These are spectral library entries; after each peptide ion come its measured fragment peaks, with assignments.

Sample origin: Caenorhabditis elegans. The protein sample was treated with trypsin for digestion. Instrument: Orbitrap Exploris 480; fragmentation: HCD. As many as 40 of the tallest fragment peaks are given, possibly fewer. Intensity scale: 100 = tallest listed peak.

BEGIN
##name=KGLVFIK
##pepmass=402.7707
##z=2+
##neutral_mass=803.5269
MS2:
120.08	26.8 <imm(F)>
129.10	100.0 <y1-18>
130.09	48.7 <y1-17>
147.11	76.8 <y1>
169.10	7.9 <b2-17>
173.13	4.4
175.12	3.9
186.12	4.3 <b2>
197.13	7.1
213.16	3.7 <int LV>
233.16	5.4
242.19	4.4 <y2-18>
247.14	4.0 <int VF>
260.20	21.1 <y2>
270.18	25.0 <int GLV>
282.18	7.9 <b3-17>
299.21	5.1 <b3>
353.25	5.1
360.23	3.8 <int LVF>
370.28	3.3 <a4>
381.25	14.4 <b4-17>
389.25	8.5 <y3-18>
394.26	64.8 <prec-17^2+>
398.27	12.6 <b4>
407.26	23.9 <y3>
417.25	23.6 <int GLVF>
418.26	3.4
500.33	3.9
506.33	11.2 <y4>
517.35	9.0 <a5>
528.32	20.6 <b5-17>
530.33	7.4
545.34	34.2 <b5>
613.40	4.2
619.42	11.9 <y5>
630.43	7.0 <a6>
641.40	6.0 <b6-17>
658.43	13.2 <b6>
676.44	85.9 <y6>
686.42	4.4
END
Estimated probability: 99%

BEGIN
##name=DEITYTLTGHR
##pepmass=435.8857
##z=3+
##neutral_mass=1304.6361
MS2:
120.08	20.2
127.09	10.0
129.10	21.0
136.08	13.8 <imm(Y)>
143.12	10.7
147.11	8.1
155.08	10.2
157.10	12.3
175.12	10.5 <y1>
181.06	6.7
183.15	15.7
187.14	7.7
211.14	7.4
215.14	7.8
217.08	21.1 <a2>
237.12	17.0
244.16	10.1
245.08	14.8 <b2>
265.12	6.8
331.20	6.1
356.22	7.1
356.72	34.6
357.22	100.0
369.20	6.6 <y3>
385.73	19.2
470.24	16.6 <y4>
485.28	10.4
501.30	14.8
502.30	30.4
583.33	10.8 <y5>
615.39	17.3
616.39	28.0
684.37	16.0 <y6>
701.33	10.1
712.44	10.6
713.44	21.8
743.44	48.8
769.46	15.5
770.46	58.7
847.44	6.9 <y7>
END
Estimated probability: 99%

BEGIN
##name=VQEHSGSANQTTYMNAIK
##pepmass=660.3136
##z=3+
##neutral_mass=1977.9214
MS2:
136.07	51.3 <imm(Y)>
147.11	53.1 <y1>
228.13	32.2 <b2>
296.13	24.8
331.24	26.4 <y3>
360.79	20.8
455.70	28.6 <b9^2+>
461.69	20.6
464.21	28.2
491.26	19.2
553.22	25.8
576.31	35.5 <y5>
577.31	25.8
624.30	29.4
717.35	26.2
739.38	66.1 <y6>
778.34	21.4 <b8-18>
796.35	48.1 <b8>
835.41	31.0
840.43	100.0 <y7>
910.40	62.3 <b9>
911.39	26.4
941.48	67.5 <y8>
997.41	20.8
END
Estimated probability: 99%

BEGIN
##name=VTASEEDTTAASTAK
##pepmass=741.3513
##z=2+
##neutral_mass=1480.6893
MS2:
128.11	26.9
129.10	12.9 <y1-18>
136.08	22.0
145.10	18.3 <int TA-28>
147.11	27.8 <y1>
173.09	23.4 <int TA>
173.13	60.4 <a2>
183.11	75.8 <b2-18>
201.12	46.3 <b2>
217.08	19.1 <int SE>
246.18	11.8
254.15	57.6 <b3-18>
293.11	16.3
333.21	36.2
406.23	31.5 <y4>
408.14	14.6
409.14	15.1
448.24	30.1
449.24	38.3
477.27	21.7 <y5>
478.16	31.6
495.17	24.5
496.17	26.7
548.30	17.1 <y6>
566.24	14.6
567.25	24.2
577.23	27.5
632.29	15.5 <y13-18^2+>
649.35	24.9 <y7>
711.19	28.5
723.34	21.8
750.39	40.6 <y8>
865.42	68.5 <y9>
976.45	20.5 <y10-18>
994.46	100.0 <y10>
1105.49	13.1 <y11-18>
1123.49	46.0 <y11>
1192.54	14.4 <y12-18>
1210.53	99.3 <y12>
1281.56	85.0 <y13>
END
Estimated probability: 99%

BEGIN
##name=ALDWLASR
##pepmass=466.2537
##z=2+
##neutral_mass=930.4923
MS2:
120.08	30.1
129.10	19.3
130.09	11.2
136.08	15.7
143.12	6.2
147.11	12.4
157.13	91.5 <a2>
159.09	20.4 <imm(W)>
175.12	14.6 <y1>
180.10	7.3
183.11	11.2
184.05	42.7
185.13	30.0 <b2>
193.10	8.8
201.12	6.0 <int LD-28>
212.10	13.5
229.12	8.2 <int LD>
246.18	8.3
251.08	61.0
262.15	5.6 <y2>
274.12	10.0 <int DW-28>
300.15	13.4 <b3>
302.11	10.1 <int DW>
314.15	5.3
318.12	8.6
333.19	30.6 <y3>
341.14	9.6
359.17	7.7
409.22	5.6
440.21	4.9
446.27	42.6 <y4>
458.23	5.4 <int WLAS>
472.25	5.6
508.28	4.8
586.31	22.7
632.35	47.6 <y5>
633.36	14.0
712.37	8.3
729.37	6.5 <y6-18>
747.38	100.0 <y6>
END
Estimated probability: 99%